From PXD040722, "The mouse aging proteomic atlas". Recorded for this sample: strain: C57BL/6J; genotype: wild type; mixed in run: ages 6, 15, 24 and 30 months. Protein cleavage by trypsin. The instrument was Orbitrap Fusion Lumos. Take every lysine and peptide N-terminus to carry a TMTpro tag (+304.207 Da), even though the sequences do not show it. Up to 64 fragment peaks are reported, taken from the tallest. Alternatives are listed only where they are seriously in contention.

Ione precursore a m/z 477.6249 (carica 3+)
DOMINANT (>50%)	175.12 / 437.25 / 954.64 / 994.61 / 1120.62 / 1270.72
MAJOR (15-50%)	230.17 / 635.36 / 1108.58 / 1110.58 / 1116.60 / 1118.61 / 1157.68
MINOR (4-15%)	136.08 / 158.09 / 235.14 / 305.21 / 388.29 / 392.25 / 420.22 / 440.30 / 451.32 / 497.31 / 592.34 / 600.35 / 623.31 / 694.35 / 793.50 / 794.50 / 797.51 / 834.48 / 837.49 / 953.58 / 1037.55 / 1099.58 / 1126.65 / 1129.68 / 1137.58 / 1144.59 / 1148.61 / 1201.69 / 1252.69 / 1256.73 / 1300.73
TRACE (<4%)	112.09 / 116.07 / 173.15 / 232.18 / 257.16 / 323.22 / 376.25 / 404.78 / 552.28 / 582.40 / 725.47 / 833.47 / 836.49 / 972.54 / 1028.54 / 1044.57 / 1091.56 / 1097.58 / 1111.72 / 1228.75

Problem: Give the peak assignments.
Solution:
ion	m/z
immonium R-NH3	112.09
immonium Y	136.08
y1-NH3+	158.09
y1+	175.12
y2-NH3+	257.16
tag ion	305.21
b2++	404.78
y3-NH3+	420.22
y3+	437.25
b3++	440.30
y4+	552.28
y5+	623.31
y6+	694.35
b4+	994.61
a5+	1129.68
b5+	1157.68

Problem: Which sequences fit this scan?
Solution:
  KAADYVR: confident

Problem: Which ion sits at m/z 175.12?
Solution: You are looking at y1+ at m/z 175.12, which corresponds to the last residue (R), charge 1+.

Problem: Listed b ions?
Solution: b2, b3, b4 and b5.

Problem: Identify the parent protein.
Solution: Mitochondrial pyruvate carrier 1 (Mpc1, P63030), residues 8 to 14.